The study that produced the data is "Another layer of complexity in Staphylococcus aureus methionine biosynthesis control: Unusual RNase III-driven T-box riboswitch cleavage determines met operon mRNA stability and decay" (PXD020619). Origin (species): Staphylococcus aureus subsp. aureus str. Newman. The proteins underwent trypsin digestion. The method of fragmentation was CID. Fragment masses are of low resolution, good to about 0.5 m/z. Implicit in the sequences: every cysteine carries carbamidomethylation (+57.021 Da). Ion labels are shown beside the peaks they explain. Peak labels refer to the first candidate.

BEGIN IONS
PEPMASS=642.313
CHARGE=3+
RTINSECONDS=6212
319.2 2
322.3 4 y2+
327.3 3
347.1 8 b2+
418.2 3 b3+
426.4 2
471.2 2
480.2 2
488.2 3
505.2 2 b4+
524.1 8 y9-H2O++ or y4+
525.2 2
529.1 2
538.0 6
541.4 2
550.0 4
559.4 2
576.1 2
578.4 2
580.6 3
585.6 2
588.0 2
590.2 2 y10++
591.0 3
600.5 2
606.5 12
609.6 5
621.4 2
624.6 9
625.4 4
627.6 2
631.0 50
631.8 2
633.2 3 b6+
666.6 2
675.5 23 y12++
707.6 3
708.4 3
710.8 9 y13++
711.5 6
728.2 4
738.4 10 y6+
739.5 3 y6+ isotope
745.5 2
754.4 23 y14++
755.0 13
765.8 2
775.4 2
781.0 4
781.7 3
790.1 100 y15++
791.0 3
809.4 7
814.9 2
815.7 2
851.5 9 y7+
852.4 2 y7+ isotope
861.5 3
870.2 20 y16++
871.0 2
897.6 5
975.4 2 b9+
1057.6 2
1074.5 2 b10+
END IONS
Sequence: WCASAGLDNVITLSDHR[Label:13C(6)15N(4)]
Reliability: 0.99
Modified residues: a heavy SILAC label on R17; Calculated mass: 1923.9137 Da; Intensity explained: 54%; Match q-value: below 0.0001; From protein: Thiol peroxidase (tpx, P66954); Residues: 92-108; Observed mass: 1923.917 Da; Order taken from the database: D8-N9, T12-D15, H16-R17